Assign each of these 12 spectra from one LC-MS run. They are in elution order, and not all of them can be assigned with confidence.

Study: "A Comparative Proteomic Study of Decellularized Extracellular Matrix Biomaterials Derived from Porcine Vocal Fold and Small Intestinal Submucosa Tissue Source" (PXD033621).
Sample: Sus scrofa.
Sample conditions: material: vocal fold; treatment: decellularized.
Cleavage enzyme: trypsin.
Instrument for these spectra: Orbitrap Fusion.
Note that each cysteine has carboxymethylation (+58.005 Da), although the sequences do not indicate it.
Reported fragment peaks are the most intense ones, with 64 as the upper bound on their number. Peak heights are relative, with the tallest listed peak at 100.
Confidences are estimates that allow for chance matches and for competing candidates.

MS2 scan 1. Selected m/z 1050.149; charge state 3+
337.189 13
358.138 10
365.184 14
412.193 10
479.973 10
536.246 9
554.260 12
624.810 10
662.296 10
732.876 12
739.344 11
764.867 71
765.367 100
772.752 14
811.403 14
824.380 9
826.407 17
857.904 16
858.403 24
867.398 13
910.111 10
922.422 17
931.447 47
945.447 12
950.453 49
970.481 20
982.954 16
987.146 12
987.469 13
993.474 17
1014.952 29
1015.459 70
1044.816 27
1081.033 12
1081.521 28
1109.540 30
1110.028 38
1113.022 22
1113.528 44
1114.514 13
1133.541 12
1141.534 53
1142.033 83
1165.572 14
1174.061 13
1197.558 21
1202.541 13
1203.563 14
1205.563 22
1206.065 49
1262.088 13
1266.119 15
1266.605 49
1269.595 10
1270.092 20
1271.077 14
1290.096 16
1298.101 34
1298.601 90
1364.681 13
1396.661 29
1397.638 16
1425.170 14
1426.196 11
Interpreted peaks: 662.296: y6; 945.447: y9 +P[Oxidation]GL; 764.867: y15 2+; 857.904: y17 2+ +GE; 922.422: y18 2+ +E; 1014.952: y20 2+ +GQ; 1113.022: y22 2+ +PV; 1141.534: y23 2+ +G; 1205.563: y24 2+ +Q; 1269.595: y25 2+ +Q; 1298.101: y26 2+ +G; 358.138: b4; 554.260: b6 +PV; 739.344: b8 +GQ; 867.398: b9 +Q; 1015.459: y10-NH3; 1109.540: y23-CH4SO 2+; 536.246: b6-H2O; 765.367: y15 2+ 13C; 858.403: y17 2+ 13C; 1113.528: y22 2+ 13C; 1142.033: y23 2+ 13C; 1206.065: y24 2+ 13C; 1270.092: y25 2+ 13C; 1298.601: y26 2+ 13C
Putative IDs:
* GDQGPVGQQGPVGQEGEP[Oxidation]GRP[Oxidation]GSP[Oxidation]GLP[Oxidation]GM[Oxidation]P[Oxidation]GR (confidence 40%)

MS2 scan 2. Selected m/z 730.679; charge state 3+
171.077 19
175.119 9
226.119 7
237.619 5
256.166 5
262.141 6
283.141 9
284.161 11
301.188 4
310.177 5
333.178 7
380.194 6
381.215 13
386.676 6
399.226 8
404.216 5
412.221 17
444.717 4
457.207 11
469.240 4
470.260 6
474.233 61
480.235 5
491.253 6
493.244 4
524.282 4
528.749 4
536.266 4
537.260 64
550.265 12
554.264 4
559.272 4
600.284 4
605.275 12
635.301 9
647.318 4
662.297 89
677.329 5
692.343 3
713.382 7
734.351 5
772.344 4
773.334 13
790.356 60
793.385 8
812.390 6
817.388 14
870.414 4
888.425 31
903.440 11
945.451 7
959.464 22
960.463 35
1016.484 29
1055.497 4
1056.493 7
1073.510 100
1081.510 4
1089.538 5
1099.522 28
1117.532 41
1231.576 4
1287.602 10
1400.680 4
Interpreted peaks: 175.119: y1 +R; 474.233: y4 +P[Oxidation]GE; 237.619: y4 2+; 605.275: y5 +M; 662.297: y6 +G; 790.356: y7 +Q; 903.440: y8 +L; 960.463: y9 +G; 1073.510: y10 +P[Oxidation]; 537.260: y10 2+; 1231.576: y12 +GT; 226.119: b3 +GPA; 283.141: b4 +G; 380.194: b5 +P; 493.244: b6 +P[Oxidation]; 550.265: b7 +G; 647.318: b8 +P; 817.388: b10 +P[Oxidation]G; 888.425: b11 +A; 959.464: b12 +A; 1016.484: b13 +G; 1117.532: b14 +T; 1287.602: b16 +P[Oxidation]G; 1400.680: b17 +L; 457.207: y4-NH3; 772.344: y7-H2O; 773.334: y7-NH3; 386.676: y7-H2O 2+; 1055.497: y10-H2O; 1056.493: y10-NH3; 528.749: y10-NH3 2+; 945.451: y20-H2O 2+; 870.414: b11-H2O; 1099.522: b14-H2O; 1089.538: a14; 171.077: internal-P[Oxidation]G; 284.161: internal-P[Oxidation]GL; 412.221: internal-P[Oxidation]GLQ; 469.240: internal-P[Oxidation]GLQG; 600.284: internal-P[Oxidation]GLQGM
Putative IDs:
* GPAGPP[Oxidation]GPP[Oxidation]GAAGTP[Oxidation]GLQGMP[Oxidation]GER (confidence 75%)

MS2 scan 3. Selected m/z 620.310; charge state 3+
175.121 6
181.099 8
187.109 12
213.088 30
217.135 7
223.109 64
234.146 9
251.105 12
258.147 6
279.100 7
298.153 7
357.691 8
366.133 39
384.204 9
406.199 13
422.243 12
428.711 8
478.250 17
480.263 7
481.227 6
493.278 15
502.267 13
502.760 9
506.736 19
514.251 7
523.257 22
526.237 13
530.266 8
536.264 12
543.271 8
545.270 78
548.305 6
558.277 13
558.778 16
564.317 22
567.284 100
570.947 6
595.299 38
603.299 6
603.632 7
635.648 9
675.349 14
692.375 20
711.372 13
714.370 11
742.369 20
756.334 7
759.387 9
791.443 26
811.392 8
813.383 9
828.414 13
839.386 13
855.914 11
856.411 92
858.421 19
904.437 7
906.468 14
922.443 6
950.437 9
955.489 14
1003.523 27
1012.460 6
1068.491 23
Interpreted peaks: 422.243: y3 +FQK; 493.278: y4 +A; 564.317: y5 +A; 692.375: y6 +Q; 791.443: y7 +V; 906.468: y8 +D; 1003.523: y9 +P; 502.267: y9 2+; 480.263: b4; 595.299: b5 +D; 298.153: b5 2+; 742.369: b6 +F; 856.411: b7 +N; 428.711: b7 2+; 1068.491: b9 +PD; 258.147: y2-NH3; 675.349: y6-NH3; 839.386: b7-NH3; 526.237: b9-NH3 2+; 714.370: a6; 828.414: a7
Putative IDs:
* RLGH[Oxidation]DFNPDVQAAFQK (confidence 70%)

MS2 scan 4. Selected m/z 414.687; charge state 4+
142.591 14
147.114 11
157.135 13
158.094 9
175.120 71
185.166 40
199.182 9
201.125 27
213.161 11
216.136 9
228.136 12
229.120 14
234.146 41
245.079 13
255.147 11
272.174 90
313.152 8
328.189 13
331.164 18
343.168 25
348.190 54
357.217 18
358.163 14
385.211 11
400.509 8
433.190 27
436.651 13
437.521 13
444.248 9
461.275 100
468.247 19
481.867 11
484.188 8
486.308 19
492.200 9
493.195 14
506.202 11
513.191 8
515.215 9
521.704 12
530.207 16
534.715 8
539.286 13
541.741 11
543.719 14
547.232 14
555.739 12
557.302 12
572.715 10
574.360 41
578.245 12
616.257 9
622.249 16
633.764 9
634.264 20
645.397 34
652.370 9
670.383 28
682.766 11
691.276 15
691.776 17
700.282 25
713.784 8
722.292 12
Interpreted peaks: 175.120: y1 +R; 272.174: y2 +P; 433.190: y3 +C; 547.232: y4 +N; 634.264: y5 +S; 436.651: y7 2+ +AE[Cation:Ca]; 493.195: y8 2+ +I; 543.719: y9 2+ +T; 722.292: y12 2+ +DEL; 213.161: b2 +IV; 328.189: b3 +D; 158.094: y1-NH3; 255.147: y2-NH3; 530.207: y4-NH3; 616.257: y5-H2O; 484.188: y8-H2O 2+; 534.715: y9-H2O 2+; 713.784: y12-NH3 2+; 185.166: a2; 358.163: internal-DEL
Putative IDs:
* IVDELTIAESNCPR, carrying a calcium ion in place of two protons (+37.947 Da) at an undetermined site (confidence 90%)

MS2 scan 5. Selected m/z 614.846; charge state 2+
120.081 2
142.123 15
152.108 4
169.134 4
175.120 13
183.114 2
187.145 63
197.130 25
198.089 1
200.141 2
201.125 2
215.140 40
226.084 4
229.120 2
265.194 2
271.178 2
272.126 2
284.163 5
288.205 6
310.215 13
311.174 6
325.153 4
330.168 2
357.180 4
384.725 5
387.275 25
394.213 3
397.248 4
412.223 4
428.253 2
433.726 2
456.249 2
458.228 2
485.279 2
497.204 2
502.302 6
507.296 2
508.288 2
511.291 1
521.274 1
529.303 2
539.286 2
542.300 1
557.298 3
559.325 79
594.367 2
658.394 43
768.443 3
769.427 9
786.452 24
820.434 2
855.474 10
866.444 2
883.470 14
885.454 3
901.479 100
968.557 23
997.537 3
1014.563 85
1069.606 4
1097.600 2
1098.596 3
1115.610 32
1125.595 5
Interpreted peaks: 175.120: y1 +R; 288.205: y2 +L; 387.275: y3 +V; 502.302: y4 +D; 559.325: y5 +G; 658.394: y6 +V; 786.452: y7 +Q; 901.479: y8 +S[Formyl]; 1014.563: y9 +L; 1115.610: y10 +T; 215.140: b2 +IT; 271.178: y2-NH3; 485.279: y4-NH3; 542.300: y5-NH3; 768.443: y7-H2O; 769.427: y7-NH3; 384.725: y7-H2O 2+; 883.470: y8-H2O; 997.537: y9-NH3; 1097.600: y10-H2O; 1098.596: y10-NH3; 197.130: b2-H2O; 310.215: b3-H2O; 187.145: a2; 201.125: internal-LS[Formyl]-CO; 229.120: internal-LS[Formyl]; 272.126: internal-VGD; 330.168: internal-TLS[Formyl]; 357.180: internal-LS[Formyl]Q; 456.249: internal-LS[Formyl]QV; 458.228: internal-TLS[Formyl]Q
Putative IDs:
* ITLS[Formyl]QVGDVLR (confidence 90%)
Mods: formylation on S4

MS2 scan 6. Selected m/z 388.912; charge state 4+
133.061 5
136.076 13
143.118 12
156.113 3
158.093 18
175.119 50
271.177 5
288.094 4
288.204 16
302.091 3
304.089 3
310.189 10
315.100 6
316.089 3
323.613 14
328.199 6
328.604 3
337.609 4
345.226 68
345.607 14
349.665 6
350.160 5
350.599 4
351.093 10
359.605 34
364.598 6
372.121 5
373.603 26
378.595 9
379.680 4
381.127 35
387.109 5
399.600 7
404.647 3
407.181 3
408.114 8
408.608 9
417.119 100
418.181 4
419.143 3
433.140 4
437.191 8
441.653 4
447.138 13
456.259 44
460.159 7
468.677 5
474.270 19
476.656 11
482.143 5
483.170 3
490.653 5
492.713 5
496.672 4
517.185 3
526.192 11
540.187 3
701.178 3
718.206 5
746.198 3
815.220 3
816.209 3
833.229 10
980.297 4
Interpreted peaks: 175.119: y1 +R; 288.204: y2 +L; 345.226: y3 +G; 474.270: y4 +E; 718.206: b6; 833.229: b7 +D; 980.297: b8 +F; 158.093: y1-NH3; 271.177: y2-NH3; 328.199: y3-NH3; 456.259: y4-H2O; 492.713: y8-H2O 2+; 701.178: b6-NH3; 815.220: b7-H2O; 816.209: b7-NH3; 136.076: imm. Y
Putative IDs:
* DQGSYEDFVEGLR plus a calcium ion in place of two protons (+37.947 Da), site not determined (confidence 90%)

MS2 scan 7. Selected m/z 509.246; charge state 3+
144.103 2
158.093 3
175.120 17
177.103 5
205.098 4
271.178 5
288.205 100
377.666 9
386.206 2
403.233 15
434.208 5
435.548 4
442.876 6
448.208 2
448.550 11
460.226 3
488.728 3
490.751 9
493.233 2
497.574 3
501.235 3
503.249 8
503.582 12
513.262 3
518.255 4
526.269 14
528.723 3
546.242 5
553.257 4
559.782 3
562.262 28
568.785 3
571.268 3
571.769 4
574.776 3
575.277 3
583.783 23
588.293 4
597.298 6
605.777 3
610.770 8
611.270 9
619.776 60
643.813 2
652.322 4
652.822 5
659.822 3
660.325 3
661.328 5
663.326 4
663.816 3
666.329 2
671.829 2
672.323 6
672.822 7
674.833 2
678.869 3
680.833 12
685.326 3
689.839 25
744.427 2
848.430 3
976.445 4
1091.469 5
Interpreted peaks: no ion series assigned
Putative IDs: not identified

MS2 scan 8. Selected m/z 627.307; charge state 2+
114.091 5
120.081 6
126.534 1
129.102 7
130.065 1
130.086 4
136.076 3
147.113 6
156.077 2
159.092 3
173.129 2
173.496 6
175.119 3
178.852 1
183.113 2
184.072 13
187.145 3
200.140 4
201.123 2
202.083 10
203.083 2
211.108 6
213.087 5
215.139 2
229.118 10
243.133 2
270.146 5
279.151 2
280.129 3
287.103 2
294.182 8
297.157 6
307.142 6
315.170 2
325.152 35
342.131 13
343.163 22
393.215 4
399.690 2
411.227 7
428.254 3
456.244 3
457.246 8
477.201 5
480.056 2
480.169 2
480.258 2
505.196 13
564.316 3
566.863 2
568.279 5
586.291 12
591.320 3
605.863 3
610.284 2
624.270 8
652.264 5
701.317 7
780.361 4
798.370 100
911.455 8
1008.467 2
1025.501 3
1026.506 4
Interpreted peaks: 147.113: y1 +K; 294.182: y2 +F; 457.246: y3 +Y; 586.291: y4 +E; 701.317: y5 +D; 798.370: y6 +P; 399.690: y6 2+; 911.455: y7 +I; 1025.501: y8 +N; 229.118: b2 +[Formyl]-IS; 343.163: b3 +N; 456.244: b4 +I; 129.102: y1-H2O; 130.086: y1-NH3; 568.279: y4-H2O; 780.361: y6-H2O; 1008.467: y8-NH3; 211.108: b2-H2O; 325.152: b3-H2O; 114.091: a1; 201.123: a2; 315.170: a3; 428.254: a4; 184.072: internal-SN-H2O; 202.083: internal-SN; 213.087: internal-PD; 342.131: internal-PDE; 505.196: internal-PDEY; 652.264: internal-PDEYF; 120.081: imm. F; 136.076: imm. Y
Putative IDs:
* [Formyl]-ISNIPDEYFK (confidence 75%)
* IS[Formyl]NIPDEYFK (confidence 15%)
The peaks do not settle the modification site.

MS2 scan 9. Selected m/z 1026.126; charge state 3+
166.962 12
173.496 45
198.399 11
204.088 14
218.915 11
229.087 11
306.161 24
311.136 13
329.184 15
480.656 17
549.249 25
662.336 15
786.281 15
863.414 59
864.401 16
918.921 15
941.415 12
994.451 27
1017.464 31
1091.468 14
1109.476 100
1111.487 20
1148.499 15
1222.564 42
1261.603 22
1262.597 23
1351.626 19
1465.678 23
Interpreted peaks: 306.161: y2 +MR; 549.249: y4 +QD; 662.336: y5 +I; 863.414: y7 +SN; 994.451: y8 +M; 1109.476: y9 +D; 1222.564: y10 +I; 1351.626: y11 +E; 1017.464: b9; 1148.499: b10 +M; 1261.603: b11 +L; 1091.468: y9-H2O; 918.921: b16-H2O 2+; 329.184: internal-KEA; 1262.597: b11 13C
Putative IDs:
* LKEAQNTCAMLTTFN[Deamidated]EIDMSNIQDMR (confidence 75%)
* LKEAQNTCAMLTTFNEIDMSNIQDMR with an M+1 precursor (confidence 15%)
Deamidation and a 13C precursor both add about 1 Da.

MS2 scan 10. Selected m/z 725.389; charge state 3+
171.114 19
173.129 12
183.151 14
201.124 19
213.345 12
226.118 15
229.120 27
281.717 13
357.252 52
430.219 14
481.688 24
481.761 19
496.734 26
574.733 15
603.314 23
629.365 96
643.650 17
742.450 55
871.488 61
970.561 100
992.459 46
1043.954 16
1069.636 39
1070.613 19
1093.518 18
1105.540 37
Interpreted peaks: 357.252: y3 +PLK; 629.365: y6 +GTN; 742.450: y7 +L; 871.488: y8 +E; 970.561: y9 +V; 1069.636: y10 +V; 171.114: b2 +AV; 603.314: b6; 992.459: b9 +NQM[Oxidation]; 1105.540: b10 +I; 201.124: internal-VE-CO; 229.120: internal-VE
Putative IDs:
* AVFN[Deamidated]GLNQM[Oxidation]IVVELGTNPLK (confidence 80%)

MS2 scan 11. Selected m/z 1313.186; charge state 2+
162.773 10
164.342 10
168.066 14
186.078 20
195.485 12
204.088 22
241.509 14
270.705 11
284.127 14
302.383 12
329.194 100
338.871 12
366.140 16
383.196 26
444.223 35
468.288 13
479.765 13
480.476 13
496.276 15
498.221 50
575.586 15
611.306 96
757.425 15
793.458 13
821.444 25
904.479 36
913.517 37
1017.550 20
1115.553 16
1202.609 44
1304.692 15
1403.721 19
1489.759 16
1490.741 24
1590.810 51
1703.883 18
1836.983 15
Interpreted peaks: 329.194: y3 +GPR; 444.223: y4 +N[Deamidated]; 757.425: y7 +LTV; 913.517: y9 +GV; 1202.609: y12 +SSD; 1489.759: y15 +SSL; 1590.810: y16 +T; 1703.883: y17 +I; 496.276: b5; 611.306: b6 +D; 821.444: b8 +PL; 904.479: b9-H2O; 1304.692: prec-NH3 2+; 284.127: internal-PAD; 383.196: internal-PADV; 498.221: internal-PADVD
Putative IDs:
* IPADVDPLTITSSLSSDGVLTVN[Deamidated]GPR (confidence 90%)
Mods: deamidation on N23

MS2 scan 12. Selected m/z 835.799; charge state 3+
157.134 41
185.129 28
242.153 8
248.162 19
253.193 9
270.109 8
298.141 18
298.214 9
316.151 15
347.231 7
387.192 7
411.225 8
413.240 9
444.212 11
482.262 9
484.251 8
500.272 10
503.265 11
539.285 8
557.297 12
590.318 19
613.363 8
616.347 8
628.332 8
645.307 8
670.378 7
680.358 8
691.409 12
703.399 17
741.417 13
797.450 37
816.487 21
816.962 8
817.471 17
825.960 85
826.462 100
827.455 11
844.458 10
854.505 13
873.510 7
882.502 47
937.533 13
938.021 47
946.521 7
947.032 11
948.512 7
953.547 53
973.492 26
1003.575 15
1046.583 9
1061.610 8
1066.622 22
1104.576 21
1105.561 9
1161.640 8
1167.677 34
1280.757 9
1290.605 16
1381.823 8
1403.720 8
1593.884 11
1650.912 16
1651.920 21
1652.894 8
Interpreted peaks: 248.162: y2 +TK; 347.231: y3 +V; 590.318: y5 +NE; 703.399: y6 +I; 816.487: y7 +L; 953.547: y8 +H; 1066.622: y9 +I; 1167.677: y10 +T; 1280.757: y11 +L; 1381.823: y12 +T; 691.409: y12 2+; 1593.884: y14 +PD; 797.450: y14 2+; 1650.912: y15 +G; 825.960: y15 2+; 882.502: y16 2+ +L; 946.521: y17 2+ +Q; 1046.583: y19 2+ +SL; 185.129: b2 +AL; 298.214: b3 +L; 413.240: b4 +D; 500.272: b5 +S; 613.363: b6 +L; 741.417: b7 +Q; 854.505: b8 +L; 816.962: y15-H2O 2+; 873.510: y16-H2O 2+; 937.533: y17-H2O 2+; 938.021: y17-NH3 2+; 482.262: b5-H2O; 157.134: a2; 242.153: internal-LQ; 270.109: internal-GPD; 298.141: internal-LDS-H2O; 316.151: internal-LDS; 444.212: internal-DSLQ; 817.471: y15-H2O 2+ 13C; 826.462: y15 2+ 13C; 1651.920: y15 13C
Putative IDs:
* ALLDSLQLGPDTLTIHLINEVTK with an M+1 precursor (confidence 90%)
Mods: none